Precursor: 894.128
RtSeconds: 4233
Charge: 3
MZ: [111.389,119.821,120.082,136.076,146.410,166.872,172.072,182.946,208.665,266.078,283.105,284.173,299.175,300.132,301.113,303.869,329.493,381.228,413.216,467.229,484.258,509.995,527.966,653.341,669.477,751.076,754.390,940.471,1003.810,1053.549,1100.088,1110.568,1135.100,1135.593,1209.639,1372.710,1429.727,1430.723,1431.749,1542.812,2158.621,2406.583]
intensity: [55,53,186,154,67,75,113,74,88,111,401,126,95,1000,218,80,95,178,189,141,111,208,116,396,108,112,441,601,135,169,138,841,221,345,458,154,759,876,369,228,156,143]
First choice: NGQIAFTGTTFIGYVGLWTGQSPHK (99%)
PTMs: none
Formula: C124H182N32O35
Calculated monoisotopic mass: 2679.3445 Da
Intensity explained: 72%
Backbone bonds with an ion: 15 of 24
Protein: N-acylethanolamine-hydrolyzing acid amidase (NAAA, Q02083)
Protein positions: 164-188
Protein's organism: Homo sapiens
Neutral mass: 2679.362 Da
Order not fixed by the main ion series: N1-G2, F6-F11, G20-S22, H24-K25
Fragment ions:
120.082  imm(F)
136.076  imm(Y)
172.072  b2
283.105  b3-NH3
284.173  y2
299.175  int GQI
300.132  b3
381.228  y3
413.216  b4
467.229  b5-NH3
484.258  b5
653.341  y6
754.390  y7
940.471  y8
1053.549  y9
1110.568  y10
1209.639  y11
1372.710  y12
1429.727  y13
1430.723  y13 13C
1542.812  y14

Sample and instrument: Species of origin: Homo sapiens. Proteolysis: trypsin. The experiment used HCD for fragmentation.